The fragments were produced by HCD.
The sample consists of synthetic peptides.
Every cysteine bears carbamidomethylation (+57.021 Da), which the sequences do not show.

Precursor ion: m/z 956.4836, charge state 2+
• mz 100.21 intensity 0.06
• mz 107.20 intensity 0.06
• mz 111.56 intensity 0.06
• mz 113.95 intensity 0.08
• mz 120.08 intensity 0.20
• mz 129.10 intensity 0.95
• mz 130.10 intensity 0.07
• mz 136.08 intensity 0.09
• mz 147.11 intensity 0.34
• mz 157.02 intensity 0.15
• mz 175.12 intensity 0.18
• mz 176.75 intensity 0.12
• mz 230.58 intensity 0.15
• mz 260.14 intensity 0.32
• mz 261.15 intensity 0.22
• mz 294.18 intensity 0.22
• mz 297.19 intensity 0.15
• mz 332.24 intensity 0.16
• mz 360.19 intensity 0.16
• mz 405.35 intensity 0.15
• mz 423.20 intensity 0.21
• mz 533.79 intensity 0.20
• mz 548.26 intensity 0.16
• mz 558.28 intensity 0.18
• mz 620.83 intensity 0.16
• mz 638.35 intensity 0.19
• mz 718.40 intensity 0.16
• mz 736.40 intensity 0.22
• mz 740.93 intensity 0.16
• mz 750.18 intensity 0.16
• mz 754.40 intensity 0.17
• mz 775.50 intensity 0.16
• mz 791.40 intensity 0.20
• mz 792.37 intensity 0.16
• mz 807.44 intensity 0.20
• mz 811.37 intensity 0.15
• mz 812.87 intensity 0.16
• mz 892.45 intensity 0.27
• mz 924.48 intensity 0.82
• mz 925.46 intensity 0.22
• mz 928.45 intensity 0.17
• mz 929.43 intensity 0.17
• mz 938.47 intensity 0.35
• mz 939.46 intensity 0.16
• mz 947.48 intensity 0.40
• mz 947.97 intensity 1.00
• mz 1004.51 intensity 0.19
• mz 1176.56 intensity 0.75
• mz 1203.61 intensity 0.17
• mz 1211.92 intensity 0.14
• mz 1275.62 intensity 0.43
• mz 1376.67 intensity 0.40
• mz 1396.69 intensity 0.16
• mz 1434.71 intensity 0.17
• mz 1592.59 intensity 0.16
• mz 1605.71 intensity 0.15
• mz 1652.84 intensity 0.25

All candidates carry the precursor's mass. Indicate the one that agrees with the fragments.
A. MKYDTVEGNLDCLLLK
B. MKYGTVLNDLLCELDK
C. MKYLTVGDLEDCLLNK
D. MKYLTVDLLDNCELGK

Option C. Count of matched b and y ions: 4 for A, 4 for B, 10 for C and 8 for D.

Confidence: 99%
Peak annotations: y1 = 147.11 | y2 = 261.15 | y8 = 1004.51 | y10 = 1176.56 | y11 = 1275.62 | y12 = 1376.67 | y14 = 1652.84 | b2 = 260.14 | b3 = 423.20 | b6 = 736.40 | y1-H2O = 129.10 | b6-H2O = 718.40 | parent-H2O++ = 947.48 | parent-NH3++ = 947.97 | immonium Y = 136.08